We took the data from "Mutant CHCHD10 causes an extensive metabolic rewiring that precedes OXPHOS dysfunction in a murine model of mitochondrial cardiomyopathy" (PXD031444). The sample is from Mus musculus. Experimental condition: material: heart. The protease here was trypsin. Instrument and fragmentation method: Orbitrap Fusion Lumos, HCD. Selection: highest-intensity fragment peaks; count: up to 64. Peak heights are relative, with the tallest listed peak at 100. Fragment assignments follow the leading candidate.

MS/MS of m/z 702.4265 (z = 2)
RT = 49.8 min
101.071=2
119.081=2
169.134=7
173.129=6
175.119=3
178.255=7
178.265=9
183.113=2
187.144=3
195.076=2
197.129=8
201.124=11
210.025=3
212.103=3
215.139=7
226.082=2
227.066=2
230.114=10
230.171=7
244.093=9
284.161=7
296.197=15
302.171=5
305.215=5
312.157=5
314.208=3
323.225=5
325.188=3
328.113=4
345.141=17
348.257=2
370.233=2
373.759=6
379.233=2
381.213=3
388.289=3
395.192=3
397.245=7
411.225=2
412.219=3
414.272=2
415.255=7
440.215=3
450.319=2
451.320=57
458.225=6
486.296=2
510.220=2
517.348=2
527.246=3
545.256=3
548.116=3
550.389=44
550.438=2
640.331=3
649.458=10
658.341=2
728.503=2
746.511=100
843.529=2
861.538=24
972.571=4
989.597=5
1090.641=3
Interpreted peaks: 101.07 is immonium Q | 169.13 is int. PV-CO | 173.13 is a2 | 183.11 is b2-H2O | 187.14 is int. LT-CO | 197.13 is int. PV | 201.12 is b2 | 212.10 is int. TQ-H2O | 215.14 is int. LT | 230.11 is int. TQ | 244.09 is int. QD | 284.16 is int. SLT-H2O | 296.20 is b3-H2O | 302.17 is int. SLT | 305.22 is tag ion | 312.16 is int. DPV | 314.21 is b3 | 345.14 is int. TQD | 397.25 is b4-H2O | 411.23 is int. DPVV | 415.26 is b4 | 440.22 is int. QDPV | 451.32 is y1 | 458.23 is int. LTQD | 486.30 is y6-H2O 2+ | 550.39 is y2 | 640.33 is b6-H2O | 649.46 is y3 | 658.34 is b6 | 728.50 is y4-H2O | 746.51 is y4 | 843.53 is y5-H2O | 861.54 is y5 | 972.57 is y6-NH3 | 989.60 is y6 | 1090.64 is y7
Hits:
#1 LSLTQDPVVK(tmtpro) 99%
Modifications: a TMTpro tag on K10 | Theoretical neutral mass: 1402.8356 Da | Organism: Mus musculus